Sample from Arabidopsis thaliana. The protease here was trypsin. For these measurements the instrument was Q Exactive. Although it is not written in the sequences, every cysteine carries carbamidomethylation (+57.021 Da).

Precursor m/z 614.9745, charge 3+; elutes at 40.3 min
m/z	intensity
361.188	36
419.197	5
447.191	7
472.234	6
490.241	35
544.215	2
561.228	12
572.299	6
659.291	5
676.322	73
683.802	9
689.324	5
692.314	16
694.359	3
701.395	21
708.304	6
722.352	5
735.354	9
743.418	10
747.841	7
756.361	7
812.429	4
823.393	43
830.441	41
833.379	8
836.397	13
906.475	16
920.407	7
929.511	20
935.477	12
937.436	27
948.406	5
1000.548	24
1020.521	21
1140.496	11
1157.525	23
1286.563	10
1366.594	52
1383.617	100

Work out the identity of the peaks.
490.241 (y3), 676.322 (y4), 823.393 (y5), 937.436 (y6), 1157.525 (y8), 1286.563 (y9), 1383.617 (y10), 692.314 (y10^2), 756.361 (y11^2), 743.418 (b7), 906.475 (b8), 1020.521 (b9), 472.234 (y3-H2O), 659.291 (y4-NH3), 920.407 (y6-NH3), 1140.496 (y8-NH3), 1366.594 (y10-NH3), 683.802 (y10-NH3^2), 747.841 (y11-NH3^2), 447.191 (int PEGY), 708.304 (int PEGYNF)

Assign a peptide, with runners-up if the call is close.
LAFKPEGYNFWEWR (confident, 99%)

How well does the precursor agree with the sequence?
The calculated value is m/z 614.9703, and the resulting error is +6.9 ppm.

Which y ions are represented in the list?
y3, y4, y5, y6, y8, y9, y10 and y11.

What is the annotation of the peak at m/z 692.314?
m/z 692.314 is assigned as y10^2, that is, the last 10 residues (PEGYNFWEWR), charge 2+.